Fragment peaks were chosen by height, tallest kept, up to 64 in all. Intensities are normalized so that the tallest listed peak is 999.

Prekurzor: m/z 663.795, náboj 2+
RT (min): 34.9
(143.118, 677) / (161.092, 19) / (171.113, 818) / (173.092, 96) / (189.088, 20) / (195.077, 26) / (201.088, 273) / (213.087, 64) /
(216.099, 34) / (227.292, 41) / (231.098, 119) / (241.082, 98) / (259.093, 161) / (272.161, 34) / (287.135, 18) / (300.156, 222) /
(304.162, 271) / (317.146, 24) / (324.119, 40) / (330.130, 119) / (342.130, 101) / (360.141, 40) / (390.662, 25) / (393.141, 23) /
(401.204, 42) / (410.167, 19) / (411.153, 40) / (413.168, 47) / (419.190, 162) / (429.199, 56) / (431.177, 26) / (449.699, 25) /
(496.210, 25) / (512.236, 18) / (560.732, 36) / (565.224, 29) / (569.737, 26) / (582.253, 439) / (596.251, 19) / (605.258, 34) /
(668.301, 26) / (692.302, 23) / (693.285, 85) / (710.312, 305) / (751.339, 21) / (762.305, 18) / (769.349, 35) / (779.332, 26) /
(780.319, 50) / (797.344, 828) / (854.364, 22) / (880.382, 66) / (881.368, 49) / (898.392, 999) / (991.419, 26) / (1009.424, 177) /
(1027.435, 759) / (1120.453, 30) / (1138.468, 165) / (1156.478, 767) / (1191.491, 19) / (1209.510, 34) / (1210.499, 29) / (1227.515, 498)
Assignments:
y2 +RE: 304.162
y3 +D: 419.190
y4 +Y: 582.253
y5 +Q: 710.312
y6 +S: 797.344
y7 +T: 898.392
y7²⁺: 449.699
y8 +E: 1027.435
y9 +E: 1156.478
y10 +A: 1227.515
b2 +VA: 171.113
b3 +E: 300.156
b4 +E: 429.199
y2-NH3: 287.135
y4-NH3: 565.224
y5-H2O: 692.302
y5-NH3: 693.285
y6-H2O: 779.332
y6-NH3: 780.319
y6-NH3²⁺: 390.662
y7-H2O: 880.382
y7-NH3: 881.368
y8-H2O: 1009.424
y9-H2O: 1138.468
y9-H2O²⁺: 569.737
y10-H2O: 1209.510
y10-NH3: 1210.499
y10-H2O²⁺: 605.258
b5-H2O: 512.236
a2: 143.118
a3: 272.161
a4: 401.204
int TS-CO: 161.092
int AE-CO: 173.092
int TS: 189.088
int AE: 201.088
int ET-H2O: 213.087
int SQ: 216.099
int ET: 231.098
int EE-H2O: 241.082
int EE: 259.093
int TSQ: 317.146
int AEE: 330.130
int EET-H2O: 342.130
int EET: 360.141
int AEET: 431.177
Suggested sequence: VAEETSQYDRE (very high)
Modified residues: none; Calculated monoisotopic mass: 1325.5735 Da; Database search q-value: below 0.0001; From protein: Sorting nexin 2A (SNX2A, Q8L5Z7); Position in protein: 573-583; Protein's organism: Arabidopsis thaliana; Precursor neutral mass: 1325.575 Da; Termini: one end was not made by the enzyme; Order not shown by the fragments: R10-E11

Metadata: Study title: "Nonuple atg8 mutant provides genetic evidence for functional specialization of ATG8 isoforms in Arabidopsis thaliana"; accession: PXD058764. Sample organism: Arabidopsis thaliana. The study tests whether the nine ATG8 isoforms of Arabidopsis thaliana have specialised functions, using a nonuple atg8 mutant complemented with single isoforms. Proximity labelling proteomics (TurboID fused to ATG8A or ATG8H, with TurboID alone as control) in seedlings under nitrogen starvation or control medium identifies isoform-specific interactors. Sample details: strain: Col-0; material: seedlings, 7-day-old; extract: streptavidin pull-down of biotinylated proteins, on-bead trypsin digest. Digest: trypsin. Fragmentation: HCD; instrument: Orbitrap Exploris 480.